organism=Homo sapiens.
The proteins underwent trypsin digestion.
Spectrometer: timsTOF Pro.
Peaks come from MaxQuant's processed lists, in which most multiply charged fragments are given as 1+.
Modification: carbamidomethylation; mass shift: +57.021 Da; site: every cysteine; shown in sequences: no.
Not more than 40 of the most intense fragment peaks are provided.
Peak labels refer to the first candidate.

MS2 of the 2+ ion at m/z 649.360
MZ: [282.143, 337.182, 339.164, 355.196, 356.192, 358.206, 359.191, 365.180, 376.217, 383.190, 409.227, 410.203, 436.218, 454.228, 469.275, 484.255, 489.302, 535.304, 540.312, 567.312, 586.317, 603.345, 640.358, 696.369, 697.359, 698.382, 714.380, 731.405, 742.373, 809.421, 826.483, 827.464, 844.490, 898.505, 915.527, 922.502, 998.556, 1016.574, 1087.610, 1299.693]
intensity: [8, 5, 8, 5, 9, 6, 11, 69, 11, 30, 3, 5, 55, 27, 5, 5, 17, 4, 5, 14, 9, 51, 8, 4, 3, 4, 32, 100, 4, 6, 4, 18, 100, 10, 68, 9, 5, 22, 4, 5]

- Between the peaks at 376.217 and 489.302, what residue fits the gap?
  For a gap of 113.085, the match is leucine or isoleucine (L/I), with residue mass 113.084.

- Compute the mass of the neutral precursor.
  1296.705 Da, i.e. (m/z − 1.00728) × 2.

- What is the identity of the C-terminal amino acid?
  K = lysine.

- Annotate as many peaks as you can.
  376.217 y3 +QTK, 489.302 y4 +L, 603.345 y5 +N, 731.405 y6 +Q, 844.490 y7 +L, 915.527 y8 +A, 1016.574 y9 +T, 1087.610 y10 +A, 282.143 b3 +[Gln->pyro-Glu]-QVA, 383.190 b4 +T, 454.228 b5 +A, 567.312 b6 +L, 809.421 b8 +QN, 922.502 b9 +L, 358.206 y3-H2O, 359.191 y3-NH3, 586.317 y5-NH3, 714.380 y6-NH3, 826.483 y7-H2O, 827.464 y7-NH3, 898.505 y8-NH3, 998.556 y9-H2O, 535.304 y10-H2O++, 365.180 b4-H2O, 436.218 b5-H2O, 355.196 a4, 640.358 prec-H2O++, 356.192 LQN internal, 469.275 LQNL internal

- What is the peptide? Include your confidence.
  {"[Gln->pyro-Glu]-QVATALQNLQTK": "near certain"}

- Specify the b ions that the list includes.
  b3, b4, b5, b6, b8 and b9.